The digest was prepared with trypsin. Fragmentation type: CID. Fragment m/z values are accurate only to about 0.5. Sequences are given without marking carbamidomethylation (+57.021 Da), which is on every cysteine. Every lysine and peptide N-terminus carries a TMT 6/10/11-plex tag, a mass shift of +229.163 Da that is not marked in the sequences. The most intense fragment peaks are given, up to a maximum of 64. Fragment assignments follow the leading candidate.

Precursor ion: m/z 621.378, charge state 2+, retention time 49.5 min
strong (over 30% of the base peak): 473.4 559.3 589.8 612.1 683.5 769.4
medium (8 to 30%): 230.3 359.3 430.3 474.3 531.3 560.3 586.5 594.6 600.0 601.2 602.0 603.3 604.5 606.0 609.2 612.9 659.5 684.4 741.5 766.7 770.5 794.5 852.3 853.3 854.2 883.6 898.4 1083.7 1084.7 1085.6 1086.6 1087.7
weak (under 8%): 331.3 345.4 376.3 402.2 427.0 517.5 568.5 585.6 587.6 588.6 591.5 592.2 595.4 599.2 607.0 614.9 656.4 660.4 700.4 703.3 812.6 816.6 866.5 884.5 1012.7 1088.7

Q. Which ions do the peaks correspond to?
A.
m/z 331.3: a1
m/z 359.3: b1
m/z 376.3: y1
m/z 402.2: a2
m/z 430.3: b2
m/z 473.4: y2
m/z 474.3: y2 13C
m/z 531.3: a3
m/z 559.3: b3
m/z 560.3: b3 13C
m/z 568.5: y3-H2O
m/z 586.5: y3
m/z 587.6: y3 13C
m/z 612.1: prec-H2O 2+
m/z 656.4: b4
m/z 683.5: y4
m/z 684.4: y4 13C
m/z 741.5: a5
m/z 769.4: b5
m/z 770.5: b5 13C
m/z 794.5: y5-H2O
m/z 812.6: y5
m/z 866.5: b6
m/z 883.6: y6
m/z 884.5: y6 13C

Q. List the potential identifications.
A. EAEPIPK (prob. 99%)

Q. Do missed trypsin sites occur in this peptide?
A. None.

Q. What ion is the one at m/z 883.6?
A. It is y6 at m/z 883.6: the last 6 residues (AEPIPK), charge 1+.

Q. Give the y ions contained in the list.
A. y1, y2, y3, y4, y5 and y6.